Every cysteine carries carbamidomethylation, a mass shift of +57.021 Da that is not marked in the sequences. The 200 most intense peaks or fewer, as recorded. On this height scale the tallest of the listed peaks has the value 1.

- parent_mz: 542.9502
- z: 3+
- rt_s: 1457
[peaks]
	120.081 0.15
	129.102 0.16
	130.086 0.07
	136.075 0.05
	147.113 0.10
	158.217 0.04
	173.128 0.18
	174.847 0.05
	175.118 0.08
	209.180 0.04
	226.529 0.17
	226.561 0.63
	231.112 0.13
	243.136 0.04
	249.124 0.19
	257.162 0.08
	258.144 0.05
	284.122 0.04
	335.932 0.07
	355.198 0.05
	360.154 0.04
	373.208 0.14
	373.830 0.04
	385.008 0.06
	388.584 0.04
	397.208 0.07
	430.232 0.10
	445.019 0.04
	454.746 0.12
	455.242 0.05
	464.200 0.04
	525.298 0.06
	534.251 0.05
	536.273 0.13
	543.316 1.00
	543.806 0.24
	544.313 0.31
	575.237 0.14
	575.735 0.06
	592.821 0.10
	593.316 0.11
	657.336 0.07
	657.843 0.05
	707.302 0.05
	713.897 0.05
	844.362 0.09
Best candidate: EALELYPTGHANRR, probability 90%
Formula: C70H111N23O22
Calculated monoisotopic mass: 1625.8274 Da
Cleavages seen: 5 of 13
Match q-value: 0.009
From protein: CHAT domain-containing protein (FOMPIDRAFT_83684, S8FYU5)
Neutral mass: 1625.829 Da
Order not shown by the fragments: E1-L3, P7-R13
Peak annotations: 136.075 [imm. Y]; 175.118 [y1]; 397.208 [y7-H2O²⁺]; 454.746 [y8²⁺]; 536.273 [y9²⁺]; 592.821 [y10²⁺]; 657.336 [y11²⁺]; 657.843 [y11²⁺ M+1]

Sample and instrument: Taxonomy: Fomitopsis pinicola. Enzyme: trypsin. Acquisition instrument: Orbitrap Exploris 480.